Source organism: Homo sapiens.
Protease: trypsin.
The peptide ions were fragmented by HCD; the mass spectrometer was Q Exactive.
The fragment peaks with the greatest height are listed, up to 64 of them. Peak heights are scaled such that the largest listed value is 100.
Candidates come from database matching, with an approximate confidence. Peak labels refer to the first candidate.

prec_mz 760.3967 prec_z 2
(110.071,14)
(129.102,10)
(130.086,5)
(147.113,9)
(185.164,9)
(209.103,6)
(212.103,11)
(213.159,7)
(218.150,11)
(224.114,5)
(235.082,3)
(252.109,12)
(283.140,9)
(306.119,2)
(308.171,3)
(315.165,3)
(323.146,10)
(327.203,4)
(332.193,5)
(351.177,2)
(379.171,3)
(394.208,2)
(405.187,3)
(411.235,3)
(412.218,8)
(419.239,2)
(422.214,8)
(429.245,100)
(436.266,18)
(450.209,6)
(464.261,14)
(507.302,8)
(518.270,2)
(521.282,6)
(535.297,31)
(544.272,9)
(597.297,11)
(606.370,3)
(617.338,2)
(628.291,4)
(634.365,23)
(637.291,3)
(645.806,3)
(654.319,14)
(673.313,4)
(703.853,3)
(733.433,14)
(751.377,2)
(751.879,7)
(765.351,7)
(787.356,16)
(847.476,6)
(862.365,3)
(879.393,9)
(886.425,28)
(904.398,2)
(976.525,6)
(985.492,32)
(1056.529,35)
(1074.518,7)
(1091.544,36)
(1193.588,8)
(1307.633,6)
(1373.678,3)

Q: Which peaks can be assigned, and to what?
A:
147.113 y1
218.150 y2
332.193 y3
429.245 y4
544.272 y5
673.313 y6
787.356 y7
886.425 y8
985.492 y9
1056.529 y10
1193.588 y11
597.297 y11²⁺
1307.633 y12
654.319 y12²⁺
703.853 y13²⁺
213.159 b2
327.203 b3
464.261 b4
535.297 b5
634.365 b6
733.433 b7
847.476 b8
976.525 b9
1091.544 b10
1373.678 b13
129.102 y1-H2O
130.086 y1-NH3
315.165 y3-NH3
411.235 y4-H2O
412.218 y4-NH3
645.806 y12-NH3²⁺
518.270 b5-NH3
617.338 b6-NH3
1074.518 b10-NH3
185.164 a2
436.266 a4
507.302 a5
606.370 a6
751.879 p-NH3²⁺
209.103 int. HA
212.103 int. PN
224.114 int. NH-CO
252.109 int. NH
283.140 int. PNA
308.171 int. HAV
323.146 int. NHA
351.177 int. VNH
422.214 int. VNHA
110.071 imm(H)

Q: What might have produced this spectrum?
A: IVNHAVVNEDPNAK, 99%

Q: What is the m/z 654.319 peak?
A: It is y12²⁺ at m/z 654.319: the last 12 residues (NHAVVNEDPNAK), charge 2+.

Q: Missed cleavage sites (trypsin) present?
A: None were missed.

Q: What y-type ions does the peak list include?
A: y1, y2, y3, y4, y5, y6, y7, y8, y9, y10, y11, y12 and y13.